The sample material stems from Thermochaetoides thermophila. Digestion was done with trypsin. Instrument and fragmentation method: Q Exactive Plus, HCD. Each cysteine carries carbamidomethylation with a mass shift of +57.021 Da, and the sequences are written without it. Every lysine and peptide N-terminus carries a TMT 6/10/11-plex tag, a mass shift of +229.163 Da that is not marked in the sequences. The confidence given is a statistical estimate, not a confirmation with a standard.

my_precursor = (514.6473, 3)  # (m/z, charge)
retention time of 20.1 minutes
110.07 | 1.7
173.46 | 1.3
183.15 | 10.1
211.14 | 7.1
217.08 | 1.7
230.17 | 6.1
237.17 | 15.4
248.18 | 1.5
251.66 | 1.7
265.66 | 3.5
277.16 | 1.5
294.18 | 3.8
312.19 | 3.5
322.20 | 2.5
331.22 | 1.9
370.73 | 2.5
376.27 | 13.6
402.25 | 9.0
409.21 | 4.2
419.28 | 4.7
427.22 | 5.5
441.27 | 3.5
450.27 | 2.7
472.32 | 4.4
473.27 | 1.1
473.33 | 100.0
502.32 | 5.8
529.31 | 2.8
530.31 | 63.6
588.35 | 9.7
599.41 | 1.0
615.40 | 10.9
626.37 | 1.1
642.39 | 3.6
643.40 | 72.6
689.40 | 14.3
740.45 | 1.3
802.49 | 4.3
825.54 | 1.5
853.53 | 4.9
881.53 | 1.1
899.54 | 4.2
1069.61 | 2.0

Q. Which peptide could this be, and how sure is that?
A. TAQLPLTDPK (99%)

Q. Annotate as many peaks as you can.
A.
376.27 y1
473.33 y2
237.17 y2^2
588.35 y3
689.40 y4
802.49 y5
899.54 y6
450.27 y6^2
331.22 b1
402.25 b2
530.31 b3
643.40 b4
740.45 b5
853.53 b6
1069.61 b8
881.53 y6-H2O
441.27 y6-H2O^2
626.37 b4-NH3
502.32 a3
615.40 a4
825.54 a6
183.15 internal LP-CO
211.14 internal LP
217.08 internal TD
294.18 internal PLT-H2O
312.19 internal PLT
427.22 internal PLTD
230.17 tag ion

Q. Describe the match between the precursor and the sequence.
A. We calculate m/z 514.6483, so the error is -1.9 ppm.